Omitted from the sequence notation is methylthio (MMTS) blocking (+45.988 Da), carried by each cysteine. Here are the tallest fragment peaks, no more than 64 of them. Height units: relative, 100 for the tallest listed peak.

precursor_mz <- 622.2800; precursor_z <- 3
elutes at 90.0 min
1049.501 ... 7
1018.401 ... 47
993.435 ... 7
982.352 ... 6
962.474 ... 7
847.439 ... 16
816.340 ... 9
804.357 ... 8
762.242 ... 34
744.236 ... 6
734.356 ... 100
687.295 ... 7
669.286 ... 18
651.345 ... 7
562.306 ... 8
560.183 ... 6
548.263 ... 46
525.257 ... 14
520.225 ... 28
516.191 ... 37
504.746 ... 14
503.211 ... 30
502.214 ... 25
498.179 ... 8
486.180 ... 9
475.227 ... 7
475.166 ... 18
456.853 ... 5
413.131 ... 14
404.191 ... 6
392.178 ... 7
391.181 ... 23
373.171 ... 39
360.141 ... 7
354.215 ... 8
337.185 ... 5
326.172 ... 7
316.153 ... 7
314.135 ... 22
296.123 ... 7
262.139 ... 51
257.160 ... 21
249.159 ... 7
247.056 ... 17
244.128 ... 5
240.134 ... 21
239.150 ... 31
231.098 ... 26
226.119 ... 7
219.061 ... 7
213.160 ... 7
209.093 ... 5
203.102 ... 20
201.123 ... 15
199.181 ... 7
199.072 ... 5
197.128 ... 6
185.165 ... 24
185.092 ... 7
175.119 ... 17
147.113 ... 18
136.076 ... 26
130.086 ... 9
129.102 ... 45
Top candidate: KQPCPSESDIITEEDK (almost certain, 99%)
Mods: only the fixed ones | Formula: C76H125N19O31S2 | Theoretical neutral mass: 1863.8230 Da | Precursor mass error: -2.6 ppm | Share of listed intensity explained: 72% | Backbone bonds with an ion: 12 of 15 | Protein match: PC4 and SFRS1-interacting protein (PSIP1, O75475) | Protein positions: 201-216 | Taxon: Homo sapiens | Cleavage: one end was not made by the enzyme | Order taken from the database: K1-Q2, P5-S6, I11-T12
Explained peaks:
y1-H2O: 129.102
y1-NH3: 130.086
y1: 147.113
internal-PS: 185.092
internal-TE-CO: 203.102
internal-PC-CO: 219.061
internal-QP: 226.119
internal-TE: 231.098
b2-H2O: 239.150
b2-NH3: 240.134
y2-H2O: 244.128
internal-PC: 247.056
b2: 257.160
y2: 262.139
internal-PSE-H2O: 296.123
internal-PSE: 314.135
internal-SDI: 316.153
b3-NH3: 337.185
b3: 354.215
internal-TEE: 360.141
y3-H2O: 373.171
y3: 391.181
internal-TEED: 475.166
b4-NH3: 486.180
y4-H2O: 502.214
b4: 503.211
internal-PSESD: 516.191
y4: 520.225
y9²⁺: 525.257
internal-PCPSE: 560.183
b6-H2O: 669.286
b6: 687.295
y6: 734.356
b7: 816.340
y7: 847.439
y8: 962.474
b9: 1018.401
y9: 1049.501

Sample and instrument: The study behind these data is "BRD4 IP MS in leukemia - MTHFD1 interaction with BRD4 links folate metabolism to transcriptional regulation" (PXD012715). Organism of origin: Homo sapiens. Conditions of this sample: material: nuclear extract of leukemia cells; treatment: anti-BRD4 pull-down; extract: BRD4 immunopurification, on-bead digest. Protease used: trypsin. Setup: Q Exactive, HCD.